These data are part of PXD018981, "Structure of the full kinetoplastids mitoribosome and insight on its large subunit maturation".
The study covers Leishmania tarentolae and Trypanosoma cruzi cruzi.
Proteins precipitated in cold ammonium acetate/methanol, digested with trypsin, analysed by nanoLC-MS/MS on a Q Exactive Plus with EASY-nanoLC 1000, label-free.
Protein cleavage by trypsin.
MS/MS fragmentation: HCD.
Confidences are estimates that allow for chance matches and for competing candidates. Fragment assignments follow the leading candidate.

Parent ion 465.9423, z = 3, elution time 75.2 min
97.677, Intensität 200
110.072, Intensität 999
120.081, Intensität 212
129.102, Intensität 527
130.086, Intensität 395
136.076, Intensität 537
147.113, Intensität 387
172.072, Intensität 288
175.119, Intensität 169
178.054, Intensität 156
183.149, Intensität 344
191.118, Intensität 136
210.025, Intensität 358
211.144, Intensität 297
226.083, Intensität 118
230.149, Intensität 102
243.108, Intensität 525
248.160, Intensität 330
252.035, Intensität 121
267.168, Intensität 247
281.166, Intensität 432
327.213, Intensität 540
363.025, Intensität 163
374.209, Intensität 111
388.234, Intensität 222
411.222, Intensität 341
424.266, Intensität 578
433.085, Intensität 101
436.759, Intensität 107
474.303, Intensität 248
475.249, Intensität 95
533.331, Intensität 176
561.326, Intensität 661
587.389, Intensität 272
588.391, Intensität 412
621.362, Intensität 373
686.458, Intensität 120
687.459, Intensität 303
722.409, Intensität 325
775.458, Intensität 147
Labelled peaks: 110.072 Imm-H, 129.102 y1-H2O, 130.086 y1-NH3, 136.076 Imm-Y, 147.113 y1, 183.149 internal LP-CO, 211.144 internal LP, 230.149 y2-H2O, 248.160 y2, 281.166 b5²⁺, 327.213 b3, 374.209 internal PIY, 388.234 b7²⁺, 411.222 y3, 424.266 b4, 436.759 b8²⁺, 533.331 a5, 561.326 b5, 621.362 y5, 722.409 y6, 775.458 b7
Best match: RGLPHITPIYTK 99%
Modified residues: none | Elemental formula: C65H106N18O16 | Monoisotopic mass: 1394.8034 Da | Matched intensity: 65% | Bonds covered: 9 of 11 | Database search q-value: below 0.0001 | Protein match: Uncharacterized protein (LtaPh_1612200, A0A640KCQ4) | Species: Leishmania tarentolae | Order not fixed by the main ion series: R1-L3
Probable co-eluting peptide: NGAVISLVR, 2+, precursor 464.78. Ions: 172.072 b2, 175.119 y1, 243.108 b3, 474.303 y4, 587.389 y5, 686.458 y6